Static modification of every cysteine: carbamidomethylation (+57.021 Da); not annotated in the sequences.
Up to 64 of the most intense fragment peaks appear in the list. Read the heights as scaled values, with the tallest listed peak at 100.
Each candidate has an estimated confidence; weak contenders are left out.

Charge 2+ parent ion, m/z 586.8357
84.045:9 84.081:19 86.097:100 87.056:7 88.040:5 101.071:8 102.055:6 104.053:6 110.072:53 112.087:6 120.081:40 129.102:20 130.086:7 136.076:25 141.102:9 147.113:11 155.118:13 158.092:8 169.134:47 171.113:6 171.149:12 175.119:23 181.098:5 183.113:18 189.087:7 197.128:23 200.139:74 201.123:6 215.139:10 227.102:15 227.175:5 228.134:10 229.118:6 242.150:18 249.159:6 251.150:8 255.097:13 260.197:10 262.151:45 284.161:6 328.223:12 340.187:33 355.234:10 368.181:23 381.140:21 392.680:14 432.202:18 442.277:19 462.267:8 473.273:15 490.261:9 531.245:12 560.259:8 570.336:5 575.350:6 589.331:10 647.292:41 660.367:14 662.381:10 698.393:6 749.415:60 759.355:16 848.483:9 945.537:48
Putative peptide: NLPVSSLTVSR
P(correct): 99%
Monoisotopic mass: 1171.6561 Da; Precursor error: +0.6 ppm; Backbone bonds with an ion: 8 of 10; Protein match: Small ribosomal subunit protein mS27 (mrps27, A0A8C4HDN3); Protein positions: 64-74; Organism: Dicentrarchus labrax; Precursor neutral mass: 1171.657 Da; Stretches of unproven order: N1-L2, T8-V9
Marked peaks:
175.12	y1
262.15	y2
462.27	y4
575.35	y5
662.38	y6
749.42	y7
848.48	y8
945.54	y9
473.27	y9++
228.13	b2
158.09	y1-NH3
87.06	a1
200.14	a2
284.16	internal PVS
86.10	imm. L/I
112.09	imm. R-NH3

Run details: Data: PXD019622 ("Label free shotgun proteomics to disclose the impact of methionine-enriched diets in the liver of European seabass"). The sample material stems from Dicentrarchus labrax. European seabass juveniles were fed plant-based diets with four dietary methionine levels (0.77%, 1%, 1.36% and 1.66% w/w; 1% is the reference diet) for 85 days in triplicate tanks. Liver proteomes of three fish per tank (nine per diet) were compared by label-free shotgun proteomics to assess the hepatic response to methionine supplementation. Digestion: trypsin. MS used: Q Exactive.